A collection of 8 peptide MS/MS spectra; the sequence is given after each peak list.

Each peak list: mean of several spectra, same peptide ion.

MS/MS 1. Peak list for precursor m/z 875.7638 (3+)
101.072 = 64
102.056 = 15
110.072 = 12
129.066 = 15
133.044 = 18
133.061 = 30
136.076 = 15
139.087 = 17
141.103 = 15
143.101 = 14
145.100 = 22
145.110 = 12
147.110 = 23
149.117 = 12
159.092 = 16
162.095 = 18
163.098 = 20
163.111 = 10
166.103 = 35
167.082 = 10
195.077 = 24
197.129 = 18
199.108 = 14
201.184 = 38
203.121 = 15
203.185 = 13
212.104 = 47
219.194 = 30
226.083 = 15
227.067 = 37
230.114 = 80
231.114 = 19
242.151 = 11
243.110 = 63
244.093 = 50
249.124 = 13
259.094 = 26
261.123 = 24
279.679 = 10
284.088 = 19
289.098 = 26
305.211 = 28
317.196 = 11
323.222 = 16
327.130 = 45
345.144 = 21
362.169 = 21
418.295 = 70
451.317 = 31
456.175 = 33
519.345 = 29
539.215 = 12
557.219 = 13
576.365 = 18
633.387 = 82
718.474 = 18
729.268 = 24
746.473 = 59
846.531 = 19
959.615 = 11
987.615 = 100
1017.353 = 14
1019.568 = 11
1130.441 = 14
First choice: [+304.2054]-LTGGLQLPNDETGDC[+57.0215]QLFTQN (highly likely)
Source protein: D-amino acid dehydrogenase (dadA, P0A6J5); Location: 186-206
Fragment annotation:
101.072 = 64 <immonium Q>
102.056 = 15 <immonium E>
110.072 = 12 <?>
129.066 = 15 <?>
133.044 = 18 <immonium C(cam)>
133.061 = 30 <y1>
136.076 = 15 <?>
139.087 = 17 <?>
141.103 = 15 <?>
143.101 = 14 <?>
145.100 = 22 <?>
145.110 = 12 <?>
147.110 = 23 <?>
149.117 = 12 <?>
159.092 = 16 <?>
162.095 = 18 <?>
163.098 = 20 <?>
163.111 = 10 <?>
166.103 = 35 <?>
167.082 = 10 <?>
195.077 = 24 <?>
197.129 = 18 <?>
199.108 = 14 <?>
201.184 = 38 <?>
203.121 = 15 <?>
203.185 = 13 <?>
212.104 = 47 <?>
219.194 = 30 <?>
226.083 = 15 <?>
227.067 = 37 <?>
230.114 = 80 <?>
231.114 = 19 <?>
242.151 = 11 <?>
243.110 = 63 <y2-H2O>
244.093 = 50 <y2-NH3>
249.124 = 13 <?>
259.094 = 26 <?>
261.123 = 24 <y2>
279.679 = 10 <?>
284.088 = 19 <?>
289.098 = 26 <?>
305.211 = 28 <tag ion>
317.196 = 11 <?>
323.222 = 16 <?>
327.130 = 45 <PND internal>
345.144 = 21 <y3-NH3>
362.169 = 21 <y3>
418.295 = 70 <b1>
451.317 = 31 <?>
456.175 = 33 <PNDE internal>
519.345 = 29 <b2>
539.215 = 12 <?>
557.219 = 13 <PNDET internal>
576.365 = 18 <b3>
633.387 = 82 <b4>
718.474 = 18 <a5>
729.268 = 24 <?>
746.473 = 59 <b5>
846.531 = 19 <?>
959.615 = 11 <a7>
987.615 = 100 <b7>
1017.353 = 14 <?>
1019.568 = 11 <?>
1130.441 = 14 <?>

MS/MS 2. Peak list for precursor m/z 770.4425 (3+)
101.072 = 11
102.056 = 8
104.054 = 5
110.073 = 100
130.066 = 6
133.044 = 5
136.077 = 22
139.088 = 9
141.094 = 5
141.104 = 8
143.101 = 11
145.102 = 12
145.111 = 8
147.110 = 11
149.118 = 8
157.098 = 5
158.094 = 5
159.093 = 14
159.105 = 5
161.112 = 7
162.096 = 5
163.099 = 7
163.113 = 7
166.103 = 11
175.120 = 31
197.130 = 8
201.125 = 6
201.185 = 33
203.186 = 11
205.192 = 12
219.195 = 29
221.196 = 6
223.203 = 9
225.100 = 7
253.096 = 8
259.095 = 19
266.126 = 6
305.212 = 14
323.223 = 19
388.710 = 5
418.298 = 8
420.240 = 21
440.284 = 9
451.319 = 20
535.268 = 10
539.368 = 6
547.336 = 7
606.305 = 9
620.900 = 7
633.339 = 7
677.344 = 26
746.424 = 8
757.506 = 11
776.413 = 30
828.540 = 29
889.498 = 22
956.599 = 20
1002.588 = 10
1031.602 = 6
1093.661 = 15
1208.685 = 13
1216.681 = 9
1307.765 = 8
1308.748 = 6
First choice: [+304.2054]-N[+0.9840]DAAVLLVDHQAGLLSLVR (almost certain)
Source protein: Probable hydrolase YcaC (ycaC, P21367); Location: 11-29
Fragment annotation:
101.072 = 11 <immonium Q>
102.056 = 8 <?>
104.054 = 5 <?>
110.073 = 100 <immonium H>
130.066 = 6 <?>
133.044 = 5 <?>
136.077 = 22 <?>
139.088 = 9 <?>
141.094 = 5 <?>
141.104 = 8 <?>
143.101 = 11 <?>
145.102 = 12 <?>
145.111 = 8 <?>
147.110 = 11 <?>
149.118 = 8 <?>
157.098 = 5 <?>
158.094 = 5 <y1-NH3>
159.093 = 14 <?>
159.105 = 5 <?>
161.112 = 7 <?>
162.096 = 5 <?>
163.099 = 7 <?>
163.113 = 7 <?>
166.103 = 11 <?>
175.120 = 31 <y1>
197.130 = 8 <?>
201.125 = 6 <LS internal>
201.185 = 33 <?>
203.186 = 11 <?>
205.192 = 12 <?>
219.195 = 29 <?>
221.196 = 6 <?>
223.203 = 9 <?>
225.100 = 7 <DH-CO internal>
253.096 = 8 <DH internal>
259.095 = 19 <?>
266.126 = 6 <HQ internal>
305.212 = 14 <tag ion>
323.223 = 19 <?>
388.710 = 5 <?>
418.298 = 8 <?>
420.240 = 21 <b1>
440.284 = 9 <?>
451.319 = 20 <?>
535.268 = 10 <b2>
539.368 = 6 <?>
547.336 = 7 <y10²⁺>
606.305 = 9 <b3>
620.900 = 7 <?>
633.339 = 7 <?>
677.344 = 26 <b4>
746.424 = 8 <?>
757.506 = 11 <y7>
776.413 = 30 <b5>
828.540 = 29 <y8>
889.498 = 22 <b6>
956.599 = 20 <y9>
1002.588 = 10 <b7>
1031.602 = 6 <?>
1093.661 = 15 <y10>
1208.685 = 13 <y11>
1216.681 = 9 <b9>
1307.765 = 8 <y12>
1308.748 = 6 <y12 isotope>

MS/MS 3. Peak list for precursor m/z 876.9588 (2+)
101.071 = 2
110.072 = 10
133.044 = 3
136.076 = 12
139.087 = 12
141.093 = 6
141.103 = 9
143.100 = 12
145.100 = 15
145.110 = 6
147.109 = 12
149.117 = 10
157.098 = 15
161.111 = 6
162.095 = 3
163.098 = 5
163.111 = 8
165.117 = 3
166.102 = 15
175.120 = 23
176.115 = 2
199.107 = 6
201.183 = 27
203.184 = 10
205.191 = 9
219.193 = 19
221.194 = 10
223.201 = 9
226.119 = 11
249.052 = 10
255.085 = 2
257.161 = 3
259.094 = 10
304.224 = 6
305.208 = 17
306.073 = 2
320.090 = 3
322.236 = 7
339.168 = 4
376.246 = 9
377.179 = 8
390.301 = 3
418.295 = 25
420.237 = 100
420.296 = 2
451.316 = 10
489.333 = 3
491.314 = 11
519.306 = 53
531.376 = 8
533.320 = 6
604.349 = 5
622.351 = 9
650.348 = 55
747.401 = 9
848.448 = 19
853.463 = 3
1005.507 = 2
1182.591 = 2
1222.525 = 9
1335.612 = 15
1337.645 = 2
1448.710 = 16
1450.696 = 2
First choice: [+304.2054]-LLGC[+57.0215]SVAEIESDR (highly likely)
Source protein: Bifunctional NAD(P)H-hydrate repair enzyme Nnr (nnr, P31806); Location: 382-394
Fragment annotation:
101.071 = 2 <?>
110.072 = 10 <?>
133.044 = 3 <immonium C(cam)>
136.076 = 12 <?>
139.087 = 12 <?>
141.093 = 6 <?>
141.103 = 9 <?>
143.100 = 12 <?>
145.100 = 15 <?>
145.110 = 6 <?>
147.109 = 12 <?>
149.117 = 10 <?>
157.098 = 15 <?>
161.111 = 6 <?>
162.095 = 3 <?>
163.098 = 5 <?>
163.111 = 8 <?>
165.117 = 3 <?>
166.102 = 15 <?>
175.120 = 23 <y1>
176.115 = 2 <?>
199.107 = 6 <?>
201.183 = 27 <?>
203.184 = 10 <?>
205.191 = 9 <?>
219.193 = 19 <?>
221.194 = 10 <?>
223.201 = 9 <?>
226.119 = 11 <?>
249.052 = 10 <?>
255.085 = 2 <?>
257.161 = 3 <?>
259.094 = 10 <?>
304.224 = 6 <?>
305.208 = 17 <tag ion>
306.073 = 2 <?>
320.090 = 3 <?>
322.236 = 7 <?>
339.168 = 4 <?>
376.246 = 9 <?>
377.179 = 8 <y3>
390.301 = 3 <a1>
418.295 = 25 <b1>
420.237 = 100 <?>
420.296 = 2 <?>
451.316 = 10 <?>
489.333 = 3 <?>
491.314 = 11 <?>
519.306 = 53 <?>
531.376 = 8 <b2>
533.320 = 6 <?>
604.349 = 5 <?>
622.351 = 9 <?>
650.348 = 55 <?>
747.401 = 9 <?>
848.448 = 19 <?>
853.463 = 3 <?>
1005.507 = 2 <y9>
1182.591 = 2 <?>
1222.525 = 9 <y11>
1335.612 = 15 <y12>
1337.645 = 2 <?>
1448.710 = 16 <?>
1450.696 = 2 <?>

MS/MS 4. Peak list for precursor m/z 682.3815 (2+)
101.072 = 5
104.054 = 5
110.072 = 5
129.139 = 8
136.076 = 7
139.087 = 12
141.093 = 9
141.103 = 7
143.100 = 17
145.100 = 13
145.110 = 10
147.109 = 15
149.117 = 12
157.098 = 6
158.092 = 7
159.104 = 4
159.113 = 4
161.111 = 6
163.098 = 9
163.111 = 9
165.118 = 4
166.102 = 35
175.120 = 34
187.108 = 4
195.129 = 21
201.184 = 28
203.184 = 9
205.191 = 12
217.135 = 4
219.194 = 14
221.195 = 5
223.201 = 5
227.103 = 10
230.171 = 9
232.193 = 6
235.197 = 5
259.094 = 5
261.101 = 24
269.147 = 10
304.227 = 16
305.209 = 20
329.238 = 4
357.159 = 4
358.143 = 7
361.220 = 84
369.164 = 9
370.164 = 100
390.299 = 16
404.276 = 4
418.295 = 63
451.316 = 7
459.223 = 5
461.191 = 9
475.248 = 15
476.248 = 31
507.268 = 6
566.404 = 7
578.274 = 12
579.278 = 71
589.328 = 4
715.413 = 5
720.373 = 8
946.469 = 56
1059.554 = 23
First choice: [+304.2054]-LPEMIN[+0.9840]SVR (almost certain)
Source protein: tRNA-2-methylthio-N(6)-dimethylallyladenosine synthase (miaB, P0AEI1); Location: 111-119
Fragment annotation:
101.072 = 5 <?>
104.054 = 5 <immonium M>
110.072 = 5 <?>
129.139 = 8 <?>
136.076 = 7 <?>
139.087 = 12 <?>
141.093 = 9 <?>
141.103 = 7 <?>
143.100 = 17 <?>
145.100 = 13 <?>
145.110 = 10 <?>
147.109 = 15 <?>
149.117 = 12 <?>
157.098 = 6 <?>
158.092 = 7 <y1-NH3>
159.104 = 4 <?>
159.113 = 4 <?>
161.111 = 6 <?>
163.098 = 9 <?>
163.111 = 9 <?>
165.118 = 4 <?>
166.102 = 35 <?>
175.120 = 34 <y1>
187.108 = 4 <?>
195.129 = 21 <?>
201.184 = 28 <?>
203.184 = 9 <?>
205.191 = 12 <?>
217.135 = 4 <?>
219.194 = 14 <?>
221.195 = 5 <?>
223.201 = 5 <?>
227.103 = 10 <?>
230.171 = 9 <?>
232.193 = 6 <?>
235.197 = 5 <?>
259.094 = 5 <?>
261.101 = 24 <?>
269.147 = 10 <?>
304.227 = 16 <?>
305.209 = 20 <tag ion>
329.238 = 4 <?>
357.159 = 4 <?>
358.143 = 7 <PEM internal>
361.220 = 84 <y3>
369.164 = 9 <?>
370.164 = 100 <?>
390.299 = 16 <a1>
404.276 = 4 <?>
418.295 = 63 <b1>
451.316 = 7 <?>
459.223 = 5 <y4-NH3>
461.191 = 9 <?>
475.248 = 15 <?>
476.248 = 31 <y4>
507.268 = 6 <?>
566.404 = 7 <?>
578.274 = 12 <?>
579.278 = 71 <?>
589.328 = 4 <y5>
715.413 = 5 <?>
720.373 = 8 <y6>
946.469 = 56 <y8>
1059.554 = 23 <?>

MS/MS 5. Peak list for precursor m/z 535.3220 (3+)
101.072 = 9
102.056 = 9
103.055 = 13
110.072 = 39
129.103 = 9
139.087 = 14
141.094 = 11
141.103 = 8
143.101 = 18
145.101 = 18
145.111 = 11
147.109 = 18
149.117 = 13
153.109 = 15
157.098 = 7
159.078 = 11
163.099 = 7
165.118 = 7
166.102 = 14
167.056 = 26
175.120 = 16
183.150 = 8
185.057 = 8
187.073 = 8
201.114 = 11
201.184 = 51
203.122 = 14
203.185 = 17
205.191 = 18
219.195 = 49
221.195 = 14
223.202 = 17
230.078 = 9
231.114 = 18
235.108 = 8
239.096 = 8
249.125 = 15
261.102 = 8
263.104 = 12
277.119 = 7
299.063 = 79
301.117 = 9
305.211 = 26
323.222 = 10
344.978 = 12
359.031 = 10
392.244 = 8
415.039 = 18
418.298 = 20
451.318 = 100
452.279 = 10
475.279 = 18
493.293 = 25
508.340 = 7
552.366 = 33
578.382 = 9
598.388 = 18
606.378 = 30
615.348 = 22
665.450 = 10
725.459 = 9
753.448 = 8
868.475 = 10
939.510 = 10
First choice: [+304.2054]-STLFN[+0.9840]ALTK[+304.2054] (almost certain)
Source protein: Ribosome-binding ATPase YchF (ychF, P0ABU2); Location: 16-24
Fragment annotation:
101.072 = 9 <?>
102.056 = 9 <?>
103.055 = 13 <?>
110.072 = 39 <?>
129.103 = 9 <?>
139.087 = 14 <?>
141.094 = 11 <?>
141.103 = 8 <?>
143.101 = 18 <?>
145.101 = 18 <?>
145.111 = 11 <?>
147.109 = 18 <?>
149.117 = 13 <?>
153.109 = 15 <?>
157.098 = 7 <?>
159.078 = 11 <?>
163.099 = 7 <?>
165.118 = 7 <?>
166.102 = 14 <?>
167.056 = 26 <?>
175.120 = 16 <?>
183.150 = 8 <?>
185.057 = 8 <?>
187.073 = 8 <?>
201.114 = 11 <?>
201.184 = 51 <?>
203.122 = 14 <?>
203.185 = 17 <?>
205.191 = 18 <?>
219.195 = 49 <?>
221.195 = 14 <?>
223.202 = 17 <?>
230.078 = 9 <?>
231.114 = 18 <?>
235.108 = 8 <?>
239.096 = 8 <?>
249.125 = 15 <?>
261.102 = 8 <?>
263.104 = 12 <?>
277.119 = 7 <?>
299.063 = 79 <?>
301.117 = 9 <?>
305.211 = 26 <tag ion>
323.222 = 10 <?>
344.978 = 12 <?>
359.031 = 10 <?>
392.244 = 8 <b1>
415.039 = 18 <?>
418.298 = 20 <?>
451.318 = 100 <y1>
452.279 = 10 <?>
475.279 = 18 <b2-H2O>
493.293 = 25 <b2>
508.340 = 7 <?>
552.366 = 33 <y2>
578.382 = 9 <a3>
598.388 = 18 <?>
606.378 = 30 <b3>
615.348 = 22 <?>
665.450 = 10 <y3>
725.459 = 9 <a4>
753.448 = 8 <b4>
868.475 = 10 <b5>
939.510 = 10 <b6>

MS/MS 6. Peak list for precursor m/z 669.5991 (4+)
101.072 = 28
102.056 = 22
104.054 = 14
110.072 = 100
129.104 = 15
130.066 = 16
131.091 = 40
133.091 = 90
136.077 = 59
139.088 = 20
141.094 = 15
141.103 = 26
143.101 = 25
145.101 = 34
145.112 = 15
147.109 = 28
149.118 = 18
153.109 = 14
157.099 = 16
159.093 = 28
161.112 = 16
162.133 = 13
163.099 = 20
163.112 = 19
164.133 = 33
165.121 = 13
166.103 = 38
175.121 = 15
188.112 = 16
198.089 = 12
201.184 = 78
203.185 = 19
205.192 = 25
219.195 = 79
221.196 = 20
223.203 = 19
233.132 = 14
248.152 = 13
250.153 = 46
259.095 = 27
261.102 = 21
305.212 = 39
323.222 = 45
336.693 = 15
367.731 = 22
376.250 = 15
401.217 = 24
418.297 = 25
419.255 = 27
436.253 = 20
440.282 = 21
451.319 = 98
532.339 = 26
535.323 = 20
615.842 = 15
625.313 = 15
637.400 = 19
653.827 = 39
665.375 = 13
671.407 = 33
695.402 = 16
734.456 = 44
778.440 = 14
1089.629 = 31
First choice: [+304.2054]-MVHEVSFDGFTTQSAPWK[+304.2054] (almost certain)
Source protein: Cysteine desulfurase CsdA (csdA, Q46925); Location: 251-268
Fragment annotation:
101.072 = 28 <immonium Q>
102.056 = 22 <immonium E>
104.054 = 14 <immonium M>
110.072 = 100 <immonium H>
129.104 = 15 <?>
130.066 = 16 <?>
131.091 = 40 <?>
133.091 = 90 <?>
136.077 = 59 <?>
139.088 = 20 <?>
141.094 = 15 <?>
141.103 = 26 <?>
143.101 = 25 <?>
145.101 = 34 <?>
145.112 = 15 <?>
147.109 = 28 <?>
149.118 = 18 <?>
153.109 = 14 <?>
157.099 = 16 <?>
159.093 = 28 <immonium W>
161.112 = 16 <?>
162.133 = 13 <?>
163.099 = 20 <?>
163.112 = 19 <?>
164.133 = 33 <?>
165.121 = 13 <?>
166.103 = 38 <?>
175.121 = 15 <?>
188.112 = 16 <?>
198.089 = 12 <?>
201.184 = 78 <?>
203.185 = 19 <?>
205.192 = 25 <?>
219.195 = 79 <?>
221.196 = 20 <?>
223.203 = 19 <?>
233.132 = 14 <?>
248.152 = 13 <?>
250.153 = 46 <?>
259.095 = 27 <?>
261.102 = 21 <?>
305.212 = 39 <tag ion>
323.222 = 45 <?>
336.693 = 15 <b3²⁺>
367.731 = 22 <y3²⁺>
376.250 = 15 <?>
401.217 = 24 <b4²⁺>
418.297 = 25 <?>
419.255 = 27 <?>
436.253 = 20 <b1>
440.282 = 21 <?>
451.319 = 98 <y1>
532.339 = 26 <?>
535.323 = 20 <b2>
615.842 = 15 <?>
625.313 = 15 <b8²⁺>
637.400 = 19 <y2>
653.827 = 39 <b9²⁺>
665.375 = 13 <?>
671.407 = 33 <?>
695.402 = 16 <?>
734.456 = 44 <y3>
778.440 = 14 <?>
1089.629 = 31 <?>

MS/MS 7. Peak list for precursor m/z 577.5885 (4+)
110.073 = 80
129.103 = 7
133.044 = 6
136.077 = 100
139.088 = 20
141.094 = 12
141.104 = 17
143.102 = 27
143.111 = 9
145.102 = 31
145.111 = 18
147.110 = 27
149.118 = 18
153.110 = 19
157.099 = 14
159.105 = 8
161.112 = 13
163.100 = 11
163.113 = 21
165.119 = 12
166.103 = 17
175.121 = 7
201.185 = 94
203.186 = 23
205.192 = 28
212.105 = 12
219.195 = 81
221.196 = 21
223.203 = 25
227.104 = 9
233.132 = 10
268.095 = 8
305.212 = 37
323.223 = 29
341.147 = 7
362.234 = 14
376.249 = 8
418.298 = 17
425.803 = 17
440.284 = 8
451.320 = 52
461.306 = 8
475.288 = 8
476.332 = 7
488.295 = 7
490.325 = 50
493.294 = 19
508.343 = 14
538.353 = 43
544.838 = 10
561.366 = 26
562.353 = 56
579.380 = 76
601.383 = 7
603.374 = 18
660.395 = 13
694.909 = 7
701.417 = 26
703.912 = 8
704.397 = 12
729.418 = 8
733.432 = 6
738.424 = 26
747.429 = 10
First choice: [+304.2054]-LK[+304.2054]EPENSSIYSK[+304.2054] (almost certain)
Source protein: Serine/threonine kinase YeaG (yeaG, P0ACY3); Location: 373-384
Fragment annotation:
110.073 = 80 <?>
129.103 = 7 <?>
133.044 = 6 <?>
136.077 = 100 <immonium Y>
139.088 = 20 <?>
141.094 = 12 <?>
141.104 = 17 <?>
143.102 = 27 <?>
143.111 = 9 <?>
145.102 = 31 <?>
145.111 = 18 <?>
147.110 = 27 <?>
149.118 = 18 <?>
153.110 = 19 <?>
157.099 = 14 <?>
159.105 = 8 <?>
161.112 = 13 <?>
163.100 = 11 <?>
163.113 = 21 <?>
165.119 = 12 <?>
166.103 = 17 <?>
175.121 = 7 <?>
201.185 = 94 <?>
203.186 = 23 <?>
205.192 = 28 <?>
212.105 = 12 <?>
219.195 = 81 <?>
221.196 = 21 <?>
223.203 = 25 <?>
227.104 = 9 <?>
233.132 = 10 <?>
268.095 = 8 <?>
305.212 = 37 <tag ion>
323.223 = 29 <?>
341.147 = 7 <PEN internal>
362.234 = 14 <?>
376.249 = 8 <?>
418.298 = 17 <b1>
425.803 = 17 <b2²⁺>
440.284 = 8 <?>
451.320 = 52 <y1>
461.306 = 8 <?>
475.288 = 8 <?>
476.332 = 7 <?>
488.295 = 7 <?>
490.325 = 50 <b3²⁺>
493.294 = 19 <?>
508.343 = 14 <?>
538.353 = 43 <y2>
544.838 = 10 <?>
561.366 = 26 <?>
562.353 = 56 <?>
579.380 = 76 <?>
601.383 = 7 <?>
603.374 = 18 <b5²⁺>
660.395 = 13 <b6²⁺>
694.909 = 7 <b7-H2O²⁺>
701.417 = 26 <y3>
703.912 = 8 <b7²⁺>
704.397 = 12 <?>
729.418 = 8 <?>
733.432 = 6 <?>
738.424 = 26 <b8-H2O²⁺>
747.429 = 10 <b8²⁺>

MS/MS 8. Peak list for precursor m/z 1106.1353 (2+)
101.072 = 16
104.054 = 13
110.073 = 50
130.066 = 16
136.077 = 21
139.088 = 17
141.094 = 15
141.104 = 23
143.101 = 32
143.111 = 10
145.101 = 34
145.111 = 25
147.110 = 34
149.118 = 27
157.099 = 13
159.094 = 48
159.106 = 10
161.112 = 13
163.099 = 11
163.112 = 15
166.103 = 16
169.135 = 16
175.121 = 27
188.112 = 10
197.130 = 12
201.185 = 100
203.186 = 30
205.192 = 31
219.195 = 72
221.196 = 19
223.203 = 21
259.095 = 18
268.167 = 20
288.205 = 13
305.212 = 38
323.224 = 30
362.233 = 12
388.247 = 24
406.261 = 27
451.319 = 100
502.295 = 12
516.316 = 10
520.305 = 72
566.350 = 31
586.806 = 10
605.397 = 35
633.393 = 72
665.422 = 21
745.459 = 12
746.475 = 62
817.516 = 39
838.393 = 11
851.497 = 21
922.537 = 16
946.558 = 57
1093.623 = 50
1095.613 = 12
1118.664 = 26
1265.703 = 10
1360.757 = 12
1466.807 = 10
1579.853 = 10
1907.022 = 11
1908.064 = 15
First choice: [+304.2054]-TNILAEFPVAWVDK[+304.2054] (almost certain)
Source protein: Thiosulfate-binding protein (cysP, P16700); Location: 240-253
Fragment annotation:
101.072 = 16 <?>
104.054 = 13 <?>
110.073 = 50 <?>
130.066 = 16 <?>
136.077 = 21 <?>
139.088 = 17 <?>
141.094 = 15 <?>
141.104 = 23 <?>
143.101 = 32 <?>
143.111 = 10 <?>
145.101 = 34 <?>
145.111 = 25 <?>
147.110 = 34 <?>
149.118 = 27 <?>
157.099 = 13 <?>
159.094 = 48 <immonium W>
159.106 = 10 <?>
161.112 = 13 <?>
163.099 = 11 <?>
163.112 = 15 <?>
166.103 = 16 <?>
169.135 = 16 <PV-CO internal>
175.121 = 27 <?>
188.112 = 10 <?>
197.130 = 12 <PV internal>
201.185 = 100 <?>
203.186 = 30 <?>
205.192 = 31 <?>
219.195 = 72 <?>
221.196 = 19 <?>
223.203 = 21 <?>
259.095 = 18 <?>
268.167 = 20 <PVA internal>
288.205 = 13 <?>
305.212 = 38 <tag ion>
323.224 = 30 <?>
362.233 = 12 <?>
388.247 = 24 <?>
406.261 = 27 <b1>
451.319 = 100 <y1>
502.295 = 12 <b2-H2O>
516.316 = 10 <?>
520.305 = 72 <b2>
566.350 = 31 <y2>
586.806 = 10 <?>
605.397 = 35 <a3>
633.393 = 72 <b3>
665.422 = 21 <y3>
745.459 = 12 <?>
746.475 = 62 <b4>
817.516 = 39 <b5>
838.393 = 11 <?>
851.497 = 21 <y4>
922.537 = 16 <y5>
946.558 = 57 <b6>
1093.623 = 50 <b7>
1095.613 = 12 <?>
1118.664 = 26 <y7>
1265.703 = 10 <y8>
1360.757 = 12 <b10>
1466.807 = 10 <?>
1579.853 = 10 <?>
1907.022 = 11 <?>
1908.064 = 15 <?>

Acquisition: This sample is of Escherichia coli origin. Peptide fragmentation: HCD.